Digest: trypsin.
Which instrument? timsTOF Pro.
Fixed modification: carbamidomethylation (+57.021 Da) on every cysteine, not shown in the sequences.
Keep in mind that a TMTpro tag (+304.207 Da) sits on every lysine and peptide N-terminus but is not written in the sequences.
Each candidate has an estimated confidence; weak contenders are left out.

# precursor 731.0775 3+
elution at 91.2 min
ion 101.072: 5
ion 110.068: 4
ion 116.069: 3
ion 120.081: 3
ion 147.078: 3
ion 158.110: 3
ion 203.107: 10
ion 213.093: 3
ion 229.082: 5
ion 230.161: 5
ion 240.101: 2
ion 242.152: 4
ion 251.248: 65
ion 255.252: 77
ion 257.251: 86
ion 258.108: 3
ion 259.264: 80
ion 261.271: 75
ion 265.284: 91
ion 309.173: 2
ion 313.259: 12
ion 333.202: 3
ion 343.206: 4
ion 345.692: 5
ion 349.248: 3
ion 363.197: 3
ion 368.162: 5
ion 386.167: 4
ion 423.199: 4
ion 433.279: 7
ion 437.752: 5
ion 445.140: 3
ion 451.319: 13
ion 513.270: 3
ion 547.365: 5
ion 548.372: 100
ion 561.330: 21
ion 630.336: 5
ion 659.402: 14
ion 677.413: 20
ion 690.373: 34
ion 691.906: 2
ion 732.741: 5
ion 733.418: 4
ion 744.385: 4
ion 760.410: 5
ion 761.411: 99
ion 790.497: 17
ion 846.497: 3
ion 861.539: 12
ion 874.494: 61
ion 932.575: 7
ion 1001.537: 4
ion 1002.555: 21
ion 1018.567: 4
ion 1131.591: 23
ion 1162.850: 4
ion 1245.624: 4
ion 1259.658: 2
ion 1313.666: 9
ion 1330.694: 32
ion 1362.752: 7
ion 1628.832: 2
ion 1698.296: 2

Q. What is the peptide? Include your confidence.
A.
1. QQEALQEQAALEPK	99%

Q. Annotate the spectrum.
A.
101.072	imm. Q
242.152	internal-LQ
258.108	internal-QE
386.167	internal-QEQ
433.279	b(1)
451.319	y(1)
548.372	y(2)
561.330	b(2)
659.402	y(3)-H2O
677.413	y(3)
690.373	b(3)
733.418	a(4)
744.385	b(4)-NH3
761.411	b(4)
790.497	y(4)
846.497	a(5)
861.539	y(5)
874.494	b(5)
932.575	y(6)
1002.555	b(6)
1131.591	b(7)
1259.658	b(8)
1313.666	b(9)-NH3
1330.694	b(9)

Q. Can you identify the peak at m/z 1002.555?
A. That peak, m/z 1002.555, is b(6): the first 6 residues (QQEALQ), charge 1+.